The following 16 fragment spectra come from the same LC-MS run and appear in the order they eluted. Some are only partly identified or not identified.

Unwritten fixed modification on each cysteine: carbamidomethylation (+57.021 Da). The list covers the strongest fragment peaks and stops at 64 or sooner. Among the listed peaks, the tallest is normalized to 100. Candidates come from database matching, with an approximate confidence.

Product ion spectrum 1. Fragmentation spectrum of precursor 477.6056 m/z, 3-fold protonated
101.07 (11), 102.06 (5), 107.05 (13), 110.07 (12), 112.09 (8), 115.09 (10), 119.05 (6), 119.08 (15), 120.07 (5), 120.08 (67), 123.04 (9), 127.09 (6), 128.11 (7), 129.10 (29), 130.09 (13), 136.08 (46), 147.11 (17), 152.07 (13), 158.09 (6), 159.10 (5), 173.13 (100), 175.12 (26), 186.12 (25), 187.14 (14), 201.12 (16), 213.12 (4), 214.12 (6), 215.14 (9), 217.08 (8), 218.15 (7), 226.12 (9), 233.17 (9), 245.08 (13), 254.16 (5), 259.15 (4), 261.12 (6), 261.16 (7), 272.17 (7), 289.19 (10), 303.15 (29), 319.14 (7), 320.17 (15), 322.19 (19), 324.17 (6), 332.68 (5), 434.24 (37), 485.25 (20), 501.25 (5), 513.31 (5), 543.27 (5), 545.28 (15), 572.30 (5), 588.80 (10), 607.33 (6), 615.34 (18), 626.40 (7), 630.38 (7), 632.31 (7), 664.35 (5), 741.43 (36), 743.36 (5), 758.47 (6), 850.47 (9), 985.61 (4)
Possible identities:
  SIDELNKELVAAK via the M+1 peak (confidence 90%)
Chemical formula: C62H108N16O22; Bond coverage: 7 of 12; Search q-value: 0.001; Organism: Anaerostipes caccae
Peak assignments:
- 102.06: Imm-E
- 129.10: y1-H2O+
- 130.09: y1-NH3+
- 147.11: y1+
- 173.13: a2+
- 201.12: b2+
- 218.15: y2+
- 289.19: y3+
- 615.34: y11++
- 630.38: y6+
- 758.47: y7+
- 985.61: y9+

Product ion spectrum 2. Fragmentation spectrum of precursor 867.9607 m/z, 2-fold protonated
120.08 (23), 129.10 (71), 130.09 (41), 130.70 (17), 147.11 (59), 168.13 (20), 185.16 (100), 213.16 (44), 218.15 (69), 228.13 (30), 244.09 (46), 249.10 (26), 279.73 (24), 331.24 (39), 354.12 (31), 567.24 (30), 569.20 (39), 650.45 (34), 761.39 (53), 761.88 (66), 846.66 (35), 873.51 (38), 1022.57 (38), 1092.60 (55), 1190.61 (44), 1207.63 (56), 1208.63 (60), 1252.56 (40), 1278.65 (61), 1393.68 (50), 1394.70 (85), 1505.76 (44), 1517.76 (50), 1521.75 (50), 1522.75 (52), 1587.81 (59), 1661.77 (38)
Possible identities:
  IVQDADAIYREEIAK via the M+1 peak (confidence 99%)
Chemical formula: C76H124N20O26; Bond coverage: 8 of 14; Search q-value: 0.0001; Organism: Anaerostipes caccae
Peak assignments:
- 129.10: y1-H2O+
- 130.09: y1-NH3+
- 147.11: y1+
- 185.16: a2+
- 213.16: b2+
- 218.15: y2+
- 228.13: internal-VQ
- 244.09: internal-QD
- 331.24: y3+
- 761.39: y13++
- 761.88: y13++ iso1
- 1092.60: y9+
- 1190.61: y10-NH3+
- 1207.63: y10+
- 1208.63: y10+ iso1
- 1278.65: y11+
- 1393.68: y12+
- 1521.75: y13+
- 1522.75: y13+ iso1
- 1587.81: b14+

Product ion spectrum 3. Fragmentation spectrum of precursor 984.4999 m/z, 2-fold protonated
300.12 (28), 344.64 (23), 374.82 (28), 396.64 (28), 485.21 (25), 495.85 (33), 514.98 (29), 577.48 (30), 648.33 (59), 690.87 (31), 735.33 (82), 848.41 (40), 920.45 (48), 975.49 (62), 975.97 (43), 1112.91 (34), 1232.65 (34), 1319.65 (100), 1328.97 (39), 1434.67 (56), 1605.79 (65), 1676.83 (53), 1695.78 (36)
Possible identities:
  KYAGLDGTELAISESQER via the M+1 peak (confidence 60%)
  something unlisted (confidence 40%)
Peak assignments:
- 648.33: b6+
- 735.33: y6+
- 848.41: y7+
- 1232.65: b12+
- 1319.65: y12+
- 1434.67: y13+

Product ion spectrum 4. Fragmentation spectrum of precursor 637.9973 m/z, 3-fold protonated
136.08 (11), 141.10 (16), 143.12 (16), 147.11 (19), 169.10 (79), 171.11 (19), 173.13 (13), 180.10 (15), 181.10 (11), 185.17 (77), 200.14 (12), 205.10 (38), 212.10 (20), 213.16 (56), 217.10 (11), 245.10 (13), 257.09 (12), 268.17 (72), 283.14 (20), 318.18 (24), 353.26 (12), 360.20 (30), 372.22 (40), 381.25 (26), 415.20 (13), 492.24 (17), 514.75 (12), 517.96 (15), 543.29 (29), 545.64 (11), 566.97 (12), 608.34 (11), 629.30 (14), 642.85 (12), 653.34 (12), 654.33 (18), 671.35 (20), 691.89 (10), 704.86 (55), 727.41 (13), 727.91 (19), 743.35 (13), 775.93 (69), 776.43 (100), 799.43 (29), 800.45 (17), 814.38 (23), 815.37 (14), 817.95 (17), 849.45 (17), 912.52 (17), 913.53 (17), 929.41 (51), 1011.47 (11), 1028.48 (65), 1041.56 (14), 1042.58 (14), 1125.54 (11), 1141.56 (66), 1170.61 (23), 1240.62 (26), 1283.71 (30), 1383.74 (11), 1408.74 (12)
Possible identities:
  FGLANPAVIVDANHSNSGK via the M+1 peak (confidence 99%)
Chemical formula: C83H131N25O27; Bond coverage: 12 of 18; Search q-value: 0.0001; Organism: Anaerostipes caccae
Peak assignments:
- 147.11: y1+
- 205.10: b2+
- 268.17: internal-PAV
- 283.14: internal-ANP
- 318.18: b3+
- 381.25: internal-PAVI
- 492.24: y5+
- 514.75: y10++
- 629.30: y6+
- 653.34: b7-H2O+
- 654.33: b7-NH3+
- 671.35: b7+
- 704.86: y14++
- 743.35: y7+
- 814.38: y8+
- 929.41: y9+
- 1011.47: y10-NH3+
- 1028.48: y10+
- 1141.56: y11+
- 1240.62: y12+
- 1408.74: y14+

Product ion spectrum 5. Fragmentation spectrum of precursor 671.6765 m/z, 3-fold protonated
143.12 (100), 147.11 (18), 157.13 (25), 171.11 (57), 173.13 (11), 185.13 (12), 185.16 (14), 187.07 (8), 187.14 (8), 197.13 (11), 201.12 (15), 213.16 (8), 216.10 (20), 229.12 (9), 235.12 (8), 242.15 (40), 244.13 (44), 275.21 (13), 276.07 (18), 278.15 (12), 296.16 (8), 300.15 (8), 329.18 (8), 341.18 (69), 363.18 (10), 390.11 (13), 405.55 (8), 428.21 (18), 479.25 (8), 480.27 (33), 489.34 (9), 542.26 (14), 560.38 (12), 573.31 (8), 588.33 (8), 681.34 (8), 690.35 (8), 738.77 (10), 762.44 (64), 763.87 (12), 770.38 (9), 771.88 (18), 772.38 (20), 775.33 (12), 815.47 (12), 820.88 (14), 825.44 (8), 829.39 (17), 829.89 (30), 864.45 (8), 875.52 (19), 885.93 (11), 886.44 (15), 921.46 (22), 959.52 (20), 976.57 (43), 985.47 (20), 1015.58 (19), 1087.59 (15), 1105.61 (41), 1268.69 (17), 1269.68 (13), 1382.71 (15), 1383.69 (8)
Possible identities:
  GIALDCNYETISDATLKK via the M+1 peak (confidence 99%)
Chemical formula: C86H142N22O31S; Bond coverage: 14 of 17; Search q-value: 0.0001; Organism: Anaerostipes caccae
Peak assignments:
- 143.12: a2+
- 147.11: y1+
- 157.13: internal-IA-CO
- 171.11: b2+
- 173.13: internal-IS-CO
- 185.13: internal-IA
- 187.07: internal-DA
- 201.12: internal-IS
- 229.12: internal-LD
- 242.15: b3+
- 275.21: y2+
- 276.07: internal-DC
- 300.15: internal-ALD
- 390.11: internal-DCN
- 489.34: y4+
- 560.38: y5+
- 762.44: y7+
- 771.88: y13++
- 772.38: y13++ iso1
- 820.88: y14-NH3++
- 829.39: y14++
- 829.89: y14++ iso1
- 875.52: y8+
- 885.93: y15++
- 886.44: y15++ iso1
- 921.46: y16++
- 976.57: y9+
- 1087.59: y10-H2O+
- 1105.61: y10+
- 1268.69: y11+
- 1382.71: y12+

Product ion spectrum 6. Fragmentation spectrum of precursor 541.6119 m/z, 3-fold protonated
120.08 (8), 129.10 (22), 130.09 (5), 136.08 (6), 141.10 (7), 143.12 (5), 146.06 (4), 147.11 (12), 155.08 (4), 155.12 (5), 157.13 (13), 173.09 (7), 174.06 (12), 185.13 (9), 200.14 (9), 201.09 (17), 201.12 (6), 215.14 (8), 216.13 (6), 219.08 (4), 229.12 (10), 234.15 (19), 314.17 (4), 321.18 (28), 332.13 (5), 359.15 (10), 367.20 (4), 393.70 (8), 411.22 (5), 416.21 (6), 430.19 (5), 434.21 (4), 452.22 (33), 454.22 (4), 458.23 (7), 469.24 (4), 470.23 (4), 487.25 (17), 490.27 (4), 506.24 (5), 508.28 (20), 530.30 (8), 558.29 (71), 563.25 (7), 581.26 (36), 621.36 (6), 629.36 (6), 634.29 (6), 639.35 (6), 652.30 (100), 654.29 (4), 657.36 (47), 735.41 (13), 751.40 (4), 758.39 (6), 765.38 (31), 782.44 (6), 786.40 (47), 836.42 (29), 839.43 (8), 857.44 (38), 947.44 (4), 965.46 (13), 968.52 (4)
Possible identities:
  KATDAAVEAIAEMSSK via the M+1 peak (confidence 99%)
Chemical formula: C67H116N18O26S; Bond coverage: 13 of 15; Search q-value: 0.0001; Organism: Anaerostipes caccae
Peak assignments:
- 129.10: y1-H2O+
- 130.09: y1-NH3+
- 147.11: y1+
- 155.08: internal-AT-H2O
- 157.13: internal-AI-CO
- 173.09: internal-AT
- 185.13: internal-AI
- 200.14: b2+
- 201.09: internal-EA
- 201.12: internal-VE-CO
- 216.13: y2-H2O+
- 219.08: internal-MS
- 229.12: internal-VE
- 234.15: y2+
- 314.17: internal-EAI
- 321.18: y3+
- 332.13: internal-AEM
- 359.15: internal-ATDA
- 393.70: b8++
- 416.21: b4+
- 434.21: y4-H2O+
- 452.22: y4+
- 469.24: b5-H2O+
- 487.25: b5+
- 530.30: a6+
- 558.29: b6+
- 563.25: y5-H2O+
- 581.26: y5+
- 629.36: a7+
- 634.29: y6-H2O+
- 639.35: b7-H2O+
- 652.30: y6+
- 657.36: b7+
- 765.38: y7+
- 786.40: b8+
- 836.42: y8+
- 839.43: b9-H2O+
- 857.44: b9+
- 947.44: y9-H2O+
- 965.46: y9+

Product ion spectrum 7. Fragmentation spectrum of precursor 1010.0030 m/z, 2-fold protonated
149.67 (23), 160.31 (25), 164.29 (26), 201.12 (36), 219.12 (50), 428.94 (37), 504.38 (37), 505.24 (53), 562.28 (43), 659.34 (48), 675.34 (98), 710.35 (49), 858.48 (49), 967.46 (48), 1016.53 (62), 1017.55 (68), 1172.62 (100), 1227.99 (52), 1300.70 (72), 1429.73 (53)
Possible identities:
  M(ox)VDENIQGVELVGINTDR via the M+1 peak (confidence 90%)
Chemical formula: C83H140N24O32S; Bond coverage: 5 of 17; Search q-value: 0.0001; Organism: Anaerostipes caccae
Peak assignments:
- 219.12: a2+
- 505.24: y4+
- 675.34: y6+
- 1016.53: y9+
- 1172.62: y11+
- 1300.70: y12+

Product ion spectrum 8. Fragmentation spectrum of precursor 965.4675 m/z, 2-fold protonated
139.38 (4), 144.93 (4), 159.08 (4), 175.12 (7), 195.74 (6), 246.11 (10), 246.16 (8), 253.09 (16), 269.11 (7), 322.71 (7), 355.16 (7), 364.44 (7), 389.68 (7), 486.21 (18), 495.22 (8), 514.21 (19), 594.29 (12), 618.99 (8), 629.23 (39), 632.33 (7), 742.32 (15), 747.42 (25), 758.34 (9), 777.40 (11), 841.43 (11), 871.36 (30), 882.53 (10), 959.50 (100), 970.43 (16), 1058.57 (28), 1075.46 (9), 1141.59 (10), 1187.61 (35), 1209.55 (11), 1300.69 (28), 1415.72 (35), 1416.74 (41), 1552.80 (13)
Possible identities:
  SASMHDLEVPDSMLAVAR via the M+1 peak (confidence 99%)
Chemical formula: C80H133N23O28S2; Bond coverage: 11 of 17; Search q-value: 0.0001; Organism: Anaerostipes caccae
Peak assignments:
- 159.08: b2+
- 175.12: y1+
- 246.11: b3+
- 246.16: y2+
- 253.09: internal-HD
- 269.11: internal-MH
- 486.21: a5+
- 495.22: internal-HDLE
- 514.21: b5+
- 629.23: b6+
- 742.32: b7+
- 747.42: y7+
- 871.36: b8+
- 959.50: y9+
- 970.43: b9+
- 1058.57: y10+
- 1187.61: y11+
- 1300.69: y12+
- 1415.72: y13+
- 1416.74: y13+ iso1
- 1552.80: y14+

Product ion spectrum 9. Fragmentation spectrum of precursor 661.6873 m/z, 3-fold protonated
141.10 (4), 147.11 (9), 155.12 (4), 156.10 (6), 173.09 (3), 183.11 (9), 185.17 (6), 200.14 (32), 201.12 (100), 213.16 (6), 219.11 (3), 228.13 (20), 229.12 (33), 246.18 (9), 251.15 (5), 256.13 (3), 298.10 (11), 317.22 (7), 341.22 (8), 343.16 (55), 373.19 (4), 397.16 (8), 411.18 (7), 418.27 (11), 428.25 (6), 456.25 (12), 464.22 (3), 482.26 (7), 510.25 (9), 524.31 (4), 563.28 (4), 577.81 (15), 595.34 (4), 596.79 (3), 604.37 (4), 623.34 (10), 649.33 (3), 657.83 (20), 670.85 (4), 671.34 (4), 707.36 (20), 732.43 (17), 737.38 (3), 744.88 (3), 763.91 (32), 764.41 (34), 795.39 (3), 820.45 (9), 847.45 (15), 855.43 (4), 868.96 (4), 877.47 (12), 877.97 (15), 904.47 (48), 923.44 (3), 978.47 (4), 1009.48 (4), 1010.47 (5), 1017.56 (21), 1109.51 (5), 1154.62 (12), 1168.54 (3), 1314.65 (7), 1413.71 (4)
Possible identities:
  DINIIVCHLGN(deam)GASVTAVK via the M+1 peak (confidence 90%)
Chemical formula: C85H144N24O28S; Bond coverage: 15 of 18; Organism: Anaerostipes caccae
Peak assignments:
- 147.11: y1+
- 173.09: internal-TA
- 185.17: internal-IV-CO
- 200.14: internal-IN-CO
- 201.12: a2+
- 213.16: internal-IV
- 228.13: internal-IN
- 229.12: b2+
- 246.18: y2+
- 251.15: internal-HL
- 298.10: internal-CH
- 317.22: y3+
- 341.22: internal-INI
- 343.16: b3+
- 373.19: internal-IVC
- 397.16: internal-VCH
- 411.18: internal-CHL
- 418.27: y4+
- 428.25: a4+
- 456.25: b4+
- 510.25: internal-IVCH
- 577.81: y12++
- 604.37: y6+
- 657.83: y13++
- 707.36: y14++
- 732.43: y8+
- 763.91: y15++
- 764.41: y15++ iso1
- 820.45: y16++
- 847.45: y9+
- 868.96: y17-NH3++
- 877.47: y17++
- 877.97: y17++ iso1
- 904.47: y10+
- 1017.56: y11+
- 1154.62: y12+
- 1314.65: y13+
- 1413.71: y14+

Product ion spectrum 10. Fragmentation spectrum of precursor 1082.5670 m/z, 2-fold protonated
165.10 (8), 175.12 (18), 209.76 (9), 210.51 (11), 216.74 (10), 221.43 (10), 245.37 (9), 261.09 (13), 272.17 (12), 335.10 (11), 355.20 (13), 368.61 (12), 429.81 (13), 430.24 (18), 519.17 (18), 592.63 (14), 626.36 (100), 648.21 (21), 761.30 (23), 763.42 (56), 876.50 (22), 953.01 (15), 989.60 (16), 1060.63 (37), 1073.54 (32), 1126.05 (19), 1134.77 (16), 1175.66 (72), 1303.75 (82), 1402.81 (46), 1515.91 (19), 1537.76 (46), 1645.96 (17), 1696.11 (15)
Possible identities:
  MEEEELVKDALLHPVGTPR via the M+1 peak (confidence 99%)
Chemical formula: C94H155N25O31S; Bond coverage: 14 of 18; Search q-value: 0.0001; Organism: Anaerostipes caccae
Peak assignments:
- 175.12: y1+
- 261.09: b2+
- 272.17: y2+
- 355.20: internal-PVGT
- 430.24: y4+
- 519.17: b4+
- 626.36: y6+
- 648.21: b5+
- 761.30: b6+
- 763.42: y7+
- 876.50: y8+
- 989.60: y9+
- 1060.63: y10+
- 1073.54: precursor-NH3++
- 1175.66: y11+
- 1303.75: y12+
- 1402.81: y13+
- 1515.91: y14+
- 1537.76: b13+

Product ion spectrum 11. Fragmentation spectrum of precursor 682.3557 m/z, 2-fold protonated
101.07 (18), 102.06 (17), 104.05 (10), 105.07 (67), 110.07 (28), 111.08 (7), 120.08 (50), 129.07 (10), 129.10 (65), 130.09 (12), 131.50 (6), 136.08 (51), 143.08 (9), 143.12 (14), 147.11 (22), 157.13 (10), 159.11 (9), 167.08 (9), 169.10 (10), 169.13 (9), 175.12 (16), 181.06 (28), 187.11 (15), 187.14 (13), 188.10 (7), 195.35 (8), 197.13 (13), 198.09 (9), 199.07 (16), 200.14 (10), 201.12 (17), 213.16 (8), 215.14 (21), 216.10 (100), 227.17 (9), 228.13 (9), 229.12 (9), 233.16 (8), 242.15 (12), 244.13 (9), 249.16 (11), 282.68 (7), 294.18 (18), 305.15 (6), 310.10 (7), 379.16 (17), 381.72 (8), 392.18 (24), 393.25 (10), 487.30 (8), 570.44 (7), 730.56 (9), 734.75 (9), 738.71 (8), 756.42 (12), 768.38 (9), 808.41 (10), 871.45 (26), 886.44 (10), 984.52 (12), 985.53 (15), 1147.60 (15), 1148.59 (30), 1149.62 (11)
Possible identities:
  SQYIDYLSVFK via the M+1 peak (confidence 99%)
Chemical formula: C65H95N13O19; Bond coverage: 7 of 10; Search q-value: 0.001; Organism: Anaerostipes caccae
Peak assignments:
- 101.07: Imm-Q
- 120.08: Imm-F
- 129.10: y1-H2O+
- 130.09: y1-NH3+
- 136.08: Imm-Y
- 147.11: y1+
- 188.10: a2+
- 198.09: b2-H2O+
- 199.07: b2-NH3+
- 216.10: b2+
- 294.18: y2+
- 379.16: b3+
- 392.18: internal-YID
- 393.25: y3+
- 756.42: y6+
- 871.45: y7+
- 1147.60: y9+

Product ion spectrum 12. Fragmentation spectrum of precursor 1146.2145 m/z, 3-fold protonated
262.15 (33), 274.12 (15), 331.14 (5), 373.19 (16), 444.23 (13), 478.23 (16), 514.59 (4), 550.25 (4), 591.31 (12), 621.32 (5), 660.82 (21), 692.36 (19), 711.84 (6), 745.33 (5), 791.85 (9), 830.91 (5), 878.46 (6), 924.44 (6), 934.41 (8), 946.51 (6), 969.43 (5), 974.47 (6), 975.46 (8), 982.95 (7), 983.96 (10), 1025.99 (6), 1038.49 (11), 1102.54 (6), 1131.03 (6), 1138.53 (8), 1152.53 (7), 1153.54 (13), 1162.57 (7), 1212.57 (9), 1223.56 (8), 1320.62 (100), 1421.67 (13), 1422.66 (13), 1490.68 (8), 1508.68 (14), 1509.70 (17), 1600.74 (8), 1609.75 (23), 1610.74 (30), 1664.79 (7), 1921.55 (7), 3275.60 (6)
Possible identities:
  LCVAFGNSYVDQSTGLITSTPANCSVTITDSR via the M+2 peak (confidence 85%)
  LCVAFGN(deam)SYVDQSTGLITSTPANCSVTITDSR via the M+1 peak (confidence 10%)
The 1 Da shift has two readings: isotope or deamidation.
Chemical formula: C144H232N40O53S2; Bond coverage: 16 of 31; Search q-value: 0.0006; Organism: Anaerostipes caccae
Peak assignments (best match):
- 262.15: y2+
- 274.12: b2+
- 331.14: internal-CVA
- 373.19: b3+
- 444.23: b4+
- 478.23: y4+
- 591.31: y5+
- 660.82: y12++
- 692.36: y6+
- 745.33: b7-NH3+
- 878.46: y8+
- 1038.49: y9+
- 1152.53: y10+
- 1153.54: y22-H2O++
- 1162.57: y22++
- 1223.56: y11+
- 1320.62: y12+
- 1421.67: y13+
- 1422.66: y27++
- 1490.68: y14-H2O+
- 1609.75: y15+

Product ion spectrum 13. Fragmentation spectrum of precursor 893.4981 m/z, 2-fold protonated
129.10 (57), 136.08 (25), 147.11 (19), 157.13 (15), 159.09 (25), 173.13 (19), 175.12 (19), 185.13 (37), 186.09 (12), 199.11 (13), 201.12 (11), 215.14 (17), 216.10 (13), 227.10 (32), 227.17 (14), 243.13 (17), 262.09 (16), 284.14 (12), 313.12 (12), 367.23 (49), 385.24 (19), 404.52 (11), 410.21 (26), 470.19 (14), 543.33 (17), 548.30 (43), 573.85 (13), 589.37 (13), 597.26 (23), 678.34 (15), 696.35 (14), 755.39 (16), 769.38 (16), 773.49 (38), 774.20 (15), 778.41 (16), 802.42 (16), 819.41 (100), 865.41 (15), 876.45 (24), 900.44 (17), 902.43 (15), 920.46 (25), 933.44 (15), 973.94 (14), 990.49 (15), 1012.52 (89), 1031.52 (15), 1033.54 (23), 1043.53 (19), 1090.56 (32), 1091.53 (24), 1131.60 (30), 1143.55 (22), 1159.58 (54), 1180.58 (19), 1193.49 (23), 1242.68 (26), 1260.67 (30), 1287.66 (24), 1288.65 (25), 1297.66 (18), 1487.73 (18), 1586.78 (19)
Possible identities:
  IALSLKFPEENPWLK via the M+1 peak (confidence 90%)
Chemical formula: C86H133N19O22; Bond coverage: 7 of 14; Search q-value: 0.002; Organism: Anaerostipes caccae
Peak assignments:
- 129.10: y1-H2O+
- 147.11: y1+
- 157.13: a2+
- 159.09: Imm-W
- 185.13: b2+
- 367.23: b4-H2O+
- 385.24: b4+
- 470.19: internal-PEEN
- 543.33: y4+
- 769.38: y6-NH3+
- 773.49: b7+
- 1012.52: y8+
- 1159.58: y9+
- 1242.68: b11+
- 1287.66: y10+

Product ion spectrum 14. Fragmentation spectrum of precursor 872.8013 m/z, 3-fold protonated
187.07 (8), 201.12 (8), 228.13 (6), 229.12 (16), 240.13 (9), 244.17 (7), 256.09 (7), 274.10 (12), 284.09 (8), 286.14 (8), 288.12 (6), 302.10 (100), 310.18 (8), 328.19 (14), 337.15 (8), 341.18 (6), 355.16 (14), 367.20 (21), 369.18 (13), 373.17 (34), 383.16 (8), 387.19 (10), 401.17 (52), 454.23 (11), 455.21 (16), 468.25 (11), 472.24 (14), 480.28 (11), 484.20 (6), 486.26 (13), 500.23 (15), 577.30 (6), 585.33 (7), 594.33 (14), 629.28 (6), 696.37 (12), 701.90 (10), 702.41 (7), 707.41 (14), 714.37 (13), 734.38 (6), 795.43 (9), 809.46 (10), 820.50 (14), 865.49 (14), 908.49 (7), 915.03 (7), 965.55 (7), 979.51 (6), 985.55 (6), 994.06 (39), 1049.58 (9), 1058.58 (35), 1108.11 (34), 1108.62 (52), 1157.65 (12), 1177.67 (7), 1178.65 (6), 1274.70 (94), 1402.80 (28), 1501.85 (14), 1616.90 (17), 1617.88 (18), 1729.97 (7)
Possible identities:
  N(deam)GEVVEGTVIDVKPDEIILNIGYK via the M+1 peak (confidence 90%)
Chemical formula: C117H191N27O40; Bond coverage: 16 of 23; Organism: Anaerostipes caccae
Peak assignments:
- 187.07: internal-GE
- 201.12: internal-TV
- 228.13: internal-LN
- 229.12: internal-EV
- 274.10: a3+
- 284.09: b3-H2O+
- 286.14: internal-GEV
- 288.12: internal-EGT
- 302.10: b3+
- 310.18: y2+
- 328.19: internal-EVV
- 341.18: internal-KPD
- 367.20: y3+
- 373.17: a4+
- 383.16: b4-H2O+
- 387.19: internal-VEGT
- 401.17: b4+
- 455.21: internal-PDEI
- 472.24: a5+
- 480.28: y4+
- 500.23: b5+
- 577.30: y5-NH3+
- 594.33: y5+
- 629.28: b6+
- 701.90: y12++
- 707.41: y6+
- 820.50: y7+
- 865.49: y15++
- 915.03: y16++
- 965.55: y17++
- 985.55: y18-NH3++
- 994.06: y18++
- 1049.58: y19-H2O++
- 1058.58: y19++
- 1108.11: y20++
- 1108.62: y20++ iso1
- 1157.65: y21++
- 1274.70: y11+
- 1402.80: y12+
- 1616.90: y14+
- 1729.97: y15+

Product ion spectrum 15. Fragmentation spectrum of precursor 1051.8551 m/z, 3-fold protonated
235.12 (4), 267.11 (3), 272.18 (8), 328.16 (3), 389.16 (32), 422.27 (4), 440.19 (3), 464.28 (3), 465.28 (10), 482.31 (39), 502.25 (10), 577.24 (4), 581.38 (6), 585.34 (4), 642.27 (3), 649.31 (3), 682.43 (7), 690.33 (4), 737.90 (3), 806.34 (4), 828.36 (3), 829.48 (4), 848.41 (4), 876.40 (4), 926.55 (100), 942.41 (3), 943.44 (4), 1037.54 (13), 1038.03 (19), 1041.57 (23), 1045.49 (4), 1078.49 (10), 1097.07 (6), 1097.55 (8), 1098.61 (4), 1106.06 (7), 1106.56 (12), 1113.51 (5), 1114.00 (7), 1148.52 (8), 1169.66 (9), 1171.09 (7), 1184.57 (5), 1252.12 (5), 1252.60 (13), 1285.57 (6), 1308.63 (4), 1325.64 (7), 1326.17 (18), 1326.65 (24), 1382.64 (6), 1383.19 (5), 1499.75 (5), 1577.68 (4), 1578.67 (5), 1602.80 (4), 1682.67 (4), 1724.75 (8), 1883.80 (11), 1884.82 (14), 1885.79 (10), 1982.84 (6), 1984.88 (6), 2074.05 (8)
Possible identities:
  AMWIFYEHPETTFDDVKDPFTVPPLR via the M+2 peak (confidence 99%)
Chemical formula: C149H211N33O41S; Bond coverage: 13 of 25; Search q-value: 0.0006; Organism: Anaerostipes caccae
Peak assignments:
- 235.12: internal-HP
- 267.11: internal-EH
- 389.16: b3+
- 465.28: y4-NH3+
- 482.31: y4+
- 502.25: b4+
- 577.24: internal-FYEH
- 581.38: y5+
- 585.34: y10++
- 649.31: b5+
- 682.43: y6+
- 829.48: y7+
- 926.55: y8+
- 942.41: b15++
- 1037.54: y18++
- 1041.57: y9+
- 1045.49: precursor-NH3+++
- 1078.49: b8+
- 1097.07: y19-H2O++
- 1097.55: y19-NH3++
- 1106.06: y19++
- 1106.56: y19++ iso1
- 1113.51: b18++
- 1114.00: b18++ iso1
- 1169.66: y10+
- 1252.12: y21++
- 1325.64: y22++
- 1883.80: b15+
- 1884.82: b15+ iso1
- 1982.84: b16+
- 2074.05: y18+

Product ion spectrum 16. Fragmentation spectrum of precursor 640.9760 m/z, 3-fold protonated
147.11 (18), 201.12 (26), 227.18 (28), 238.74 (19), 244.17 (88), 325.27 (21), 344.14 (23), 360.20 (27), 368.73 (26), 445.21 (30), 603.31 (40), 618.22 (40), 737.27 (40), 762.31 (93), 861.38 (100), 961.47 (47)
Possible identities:
  LGFGDLLDEVVENCDPK via the M+1 peak (confidence 90%)
Chemical formula: C83H130N20O30S; Bond coverage: 5 of 16; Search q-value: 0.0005; Organism: Anaerostipes caccae
Peak assignments:
- 147.11: y1+
- 227.18: internal-LL
- 244.17: y2+
- 603.31: b6+
- 762.31: y6+
- 861.38: y7+

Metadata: Species listed for the study: Anaerostipes caccae and Pseudoramibacter alactolyticus. Digestion protease: trypsin. Fragment spectra were generated by HCD and measured on Q Exactive.